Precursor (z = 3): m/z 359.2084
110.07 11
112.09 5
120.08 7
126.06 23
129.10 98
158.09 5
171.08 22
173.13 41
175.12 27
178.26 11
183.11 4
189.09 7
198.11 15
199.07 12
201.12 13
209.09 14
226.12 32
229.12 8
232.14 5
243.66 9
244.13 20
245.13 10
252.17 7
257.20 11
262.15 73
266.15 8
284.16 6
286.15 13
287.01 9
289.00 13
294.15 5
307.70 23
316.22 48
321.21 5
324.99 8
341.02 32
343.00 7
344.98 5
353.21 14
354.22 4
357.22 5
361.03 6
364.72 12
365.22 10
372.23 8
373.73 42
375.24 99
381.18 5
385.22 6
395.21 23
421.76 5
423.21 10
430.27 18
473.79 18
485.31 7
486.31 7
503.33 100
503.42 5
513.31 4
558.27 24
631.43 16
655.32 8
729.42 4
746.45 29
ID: ESIDKKISR (prob. 99%)
Mods: none; Calculated monoisotopic mass: 1074.6033 Da; Bonds covered: 8 of 8; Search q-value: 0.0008; Source protein: Charged multivesicular body protein 5 (CHMP5, Q9NZZ3); Measured neutral mass: 1074.603 Da
Fragment assignments: 175.12 [y1] | 262.15 [y2] | 375.24 [y3] | 503.33 [y4] | 252.17 [y4++] | 631.43 [y5] | 316.22 [y5++] | 746.45 [y6] | 373.73 [y6++] | 430.27 [y7++] | 473.79 [y8++] | 158.09 [y1-NH3] | 245.13 [y2-NH3] | 357.22 [y3-H2O] | 486.31 [y4-NH3] | 243.66 [y4-NH3++] | 307.70 [y5-NH3++] | 364.72 [y6-H2O++] | 365.22 [y6-NH3++] | 199.07 [b2-H2O] | 189.09 [a2] | 353.21 [prec-H2O+++] | 173.13 [int(SI-CO)] | 183.11 [int(SI-H2O)] | 201.12 [int(SI)] | 229.12 [int(ID)] | 244.13 [int(DK)] | 257.20 [int(KK)] | 372.23 [int(DKK)] | 112.09 [immonium R-NH3]

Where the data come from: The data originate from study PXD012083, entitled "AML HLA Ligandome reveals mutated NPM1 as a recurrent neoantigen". organism=Homo sapiens. Sample conditions: clinical group: acute myeloid leukemia; extract: HLA-bound peptides (immunoprecipitation). Proteolytic digestion was not part of the sample preparation. Ions fragmented via HCD.